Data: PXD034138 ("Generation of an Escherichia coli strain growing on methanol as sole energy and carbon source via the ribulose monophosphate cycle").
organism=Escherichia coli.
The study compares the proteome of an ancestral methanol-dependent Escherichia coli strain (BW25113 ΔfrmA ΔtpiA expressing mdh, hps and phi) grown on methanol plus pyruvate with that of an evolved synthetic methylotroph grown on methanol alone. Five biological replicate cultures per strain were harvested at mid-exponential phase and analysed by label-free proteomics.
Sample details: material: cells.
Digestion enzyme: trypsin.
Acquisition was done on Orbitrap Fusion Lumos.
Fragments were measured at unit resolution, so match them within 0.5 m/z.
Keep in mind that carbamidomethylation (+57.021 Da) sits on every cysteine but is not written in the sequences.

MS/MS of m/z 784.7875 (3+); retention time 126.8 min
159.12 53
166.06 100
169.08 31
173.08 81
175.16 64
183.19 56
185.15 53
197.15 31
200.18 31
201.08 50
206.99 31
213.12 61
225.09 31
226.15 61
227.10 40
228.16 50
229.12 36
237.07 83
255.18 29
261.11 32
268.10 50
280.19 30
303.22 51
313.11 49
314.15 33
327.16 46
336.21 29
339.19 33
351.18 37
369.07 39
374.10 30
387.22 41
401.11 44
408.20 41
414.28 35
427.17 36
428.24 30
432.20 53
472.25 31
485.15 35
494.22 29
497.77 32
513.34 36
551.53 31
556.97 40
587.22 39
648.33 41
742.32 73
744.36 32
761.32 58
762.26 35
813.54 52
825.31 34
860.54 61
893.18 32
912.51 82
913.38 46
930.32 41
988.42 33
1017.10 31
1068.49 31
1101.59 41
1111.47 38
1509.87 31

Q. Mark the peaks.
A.
* 175.16 = y1 +R
* 303.22 = y2 +K
* 432.20 = y3 +E
* 648.33 = y5 +TD
* 761.32 = y6 +L
* 860.54 = y7 +V
* 988.42 = y8 +Q
* 1101.59 = y9 +L
* 228.16 = b2 +VK
* 472.25 = b4 +DE
* 513.34 = b9++
* 200.18 = a2
* 762.26 = y6 M+1

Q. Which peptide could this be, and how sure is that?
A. VKDEKPQLSLLLQVLTDEKR
Probability: 99%

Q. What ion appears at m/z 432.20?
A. mz=432.20; ion=y3; description=the last 3 residues (EKR), charge 1+

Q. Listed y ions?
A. y1, y2, y3, y5, y6, y7, y8 and y9.